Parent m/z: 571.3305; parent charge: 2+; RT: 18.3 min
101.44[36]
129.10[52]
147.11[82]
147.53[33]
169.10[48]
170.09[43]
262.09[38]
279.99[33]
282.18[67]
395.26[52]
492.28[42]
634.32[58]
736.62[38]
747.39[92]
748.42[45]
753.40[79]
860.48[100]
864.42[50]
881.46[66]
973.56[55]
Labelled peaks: 147.11: y1+ | 634.32: y5+ | 747.39: y6+ | 860.48: y7+ | 973.56: y8+ | 169.10: b2+ | 282.18: b3+ | 395.26: b4+ | 129.10: y1-H2O+
Candidate sequences:
- APLIISDERK (prob. 99%)
Chemical formula: C50H88N14O16
Error: -3.3 ppm
Bonds covered: 5 of 9
Protein's organism: Eubacterium maltosivorans
Stretches of unproven order: A1-P2, S6-R9

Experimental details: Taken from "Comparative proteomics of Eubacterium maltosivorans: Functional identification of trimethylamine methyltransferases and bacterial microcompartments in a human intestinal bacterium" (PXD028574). The analysed material came from Eubacterium maltosivorans. Sample conditions: material: cells; medium: basal medium with 2.5 g/L peptone and 2.5 g/L yeast extract; time: late exponential phase. Digestion was done with trypsin. Fragmentation by HCD; spectra measured on Orbitrap Exploris 480.